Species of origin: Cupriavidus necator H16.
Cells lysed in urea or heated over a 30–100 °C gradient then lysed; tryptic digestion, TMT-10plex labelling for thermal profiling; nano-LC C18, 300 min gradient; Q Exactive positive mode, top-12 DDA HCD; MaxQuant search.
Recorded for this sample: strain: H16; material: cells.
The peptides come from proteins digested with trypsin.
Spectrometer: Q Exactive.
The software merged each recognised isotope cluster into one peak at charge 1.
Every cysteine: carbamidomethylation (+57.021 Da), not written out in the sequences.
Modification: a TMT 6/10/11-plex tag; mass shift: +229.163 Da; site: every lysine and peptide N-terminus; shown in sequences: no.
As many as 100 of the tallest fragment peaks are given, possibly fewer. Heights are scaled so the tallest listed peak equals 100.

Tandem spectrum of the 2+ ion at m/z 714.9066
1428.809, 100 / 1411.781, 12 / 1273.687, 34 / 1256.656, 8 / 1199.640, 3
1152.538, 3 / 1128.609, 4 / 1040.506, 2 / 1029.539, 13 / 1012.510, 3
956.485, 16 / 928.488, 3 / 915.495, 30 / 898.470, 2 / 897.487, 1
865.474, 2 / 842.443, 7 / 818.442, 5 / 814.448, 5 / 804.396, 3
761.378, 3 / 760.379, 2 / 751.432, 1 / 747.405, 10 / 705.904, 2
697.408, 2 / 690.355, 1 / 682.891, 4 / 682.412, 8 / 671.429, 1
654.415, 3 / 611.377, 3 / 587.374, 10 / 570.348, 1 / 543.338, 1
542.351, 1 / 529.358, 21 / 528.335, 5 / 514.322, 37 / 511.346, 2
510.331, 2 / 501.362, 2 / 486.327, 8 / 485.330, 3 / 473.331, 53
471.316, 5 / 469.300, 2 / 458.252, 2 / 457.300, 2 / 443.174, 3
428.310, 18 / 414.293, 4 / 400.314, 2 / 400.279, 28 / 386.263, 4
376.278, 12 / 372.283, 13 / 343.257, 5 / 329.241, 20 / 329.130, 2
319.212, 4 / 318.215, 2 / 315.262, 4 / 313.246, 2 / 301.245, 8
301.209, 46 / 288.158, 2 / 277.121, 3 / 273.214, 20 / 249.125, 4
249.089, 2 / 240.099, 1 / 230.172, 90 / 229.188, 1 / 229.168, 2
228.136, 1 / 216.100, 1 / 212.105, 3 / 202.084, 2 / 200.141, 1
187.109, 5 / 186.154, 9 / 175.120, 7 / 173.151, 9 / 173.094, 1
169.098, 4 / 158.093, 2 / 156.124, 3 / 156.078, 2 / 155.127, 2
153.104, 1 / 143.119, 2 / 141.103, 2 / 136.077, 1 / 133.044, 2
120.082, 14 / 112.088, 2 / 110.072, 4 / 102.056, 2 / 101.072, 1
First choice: AVNPACNPK (0.99)
Formula: C56[13C]8H107N15[15N]2O17S | Monoisotopic mass: 1427.7961 Da | Mass error: +1.8 ppm | Explained intensity: 64% | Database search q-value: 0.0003 | Source protein: Probable extra-cytoplasmic solute receptor (H16_A0592, Q0KE31) | Protein positions: 96-104 | Measured neutral mass: 1427.799 Da | Peptide ends: one end was not made by the enzyme | Order not shown by the fragments: none
Fragment matches: 133.044: immonium C(cam), 230.172: tag ion, 273.214: a1, 301.209: b1, 329.130: PAC internal, 372.283: a2, 376.278: y1, 400.279: b2, 443.174: NPAC internal, 458.252: y6++, 473.331: y2, 486.327: a3, 514.322: b3, 570.348: y3-NH3, 587.374: y3, 611.377: b4, 654.415: a5, 682.412: b5, 705.904: parent-H2O++, 747.405: y4, 814.448: a6, 818.442: y5, 842.443: b6, 898.470: y6-NH3, 915.495: y6, 928.488: a7, 956.485: b7, 1012.510: y7-NH3, 1029.539: y7, 1128.609: y8, 1428.809: parent